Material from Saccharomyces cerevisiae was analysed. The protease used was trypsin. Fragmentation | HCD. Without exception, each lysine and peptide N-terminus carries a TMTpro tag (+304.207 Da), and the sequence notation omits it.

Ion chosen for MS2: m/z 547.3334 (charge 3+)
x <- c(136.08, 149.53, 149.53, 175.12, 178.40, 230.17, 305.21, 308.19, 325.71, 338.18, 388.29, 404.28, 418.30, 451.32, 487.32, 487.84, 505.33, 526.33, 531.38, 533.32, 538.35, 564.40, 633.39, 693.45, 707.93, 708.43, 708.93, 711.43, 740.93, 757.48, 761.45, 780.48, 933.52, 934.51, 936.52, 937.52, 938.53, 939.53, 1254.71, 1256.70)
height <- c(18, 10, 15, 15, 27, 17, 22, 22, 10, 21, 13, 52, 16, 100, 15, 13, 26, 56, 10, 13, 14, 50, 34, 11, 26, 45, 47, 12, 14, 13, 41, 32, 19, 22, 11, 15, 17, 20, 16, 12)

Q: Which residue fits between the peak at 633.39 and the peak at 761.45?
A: That is a gap of 128.06, so it matches glutamine (Q) (residue mass 128.06).

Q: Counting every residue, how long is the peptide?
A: 9 amino acid residues.

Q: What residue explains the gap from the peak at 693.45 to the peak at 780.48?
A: Gap: 87.03 | Match: serine (S) | Residue mass: 87.03

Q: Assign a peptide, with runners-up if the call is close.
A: VTQQVSELK, probability 0.99

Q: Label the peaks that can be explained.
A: 451.32: y1 +K; 564.40: y2 +L; 693.45: y3 +E; 780.48: y4 +S; 404.28: b1 +V; 505.33: b2 +T; 633.39: b3 +Q; 761.45: b4 +Q; 487.32: b2-18; 305.21: cleaved tag

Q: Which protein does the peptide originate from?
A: Tryptophan--tRNA ligase, cytoplasmic (WRS1, Q12109), residues 10 to 18.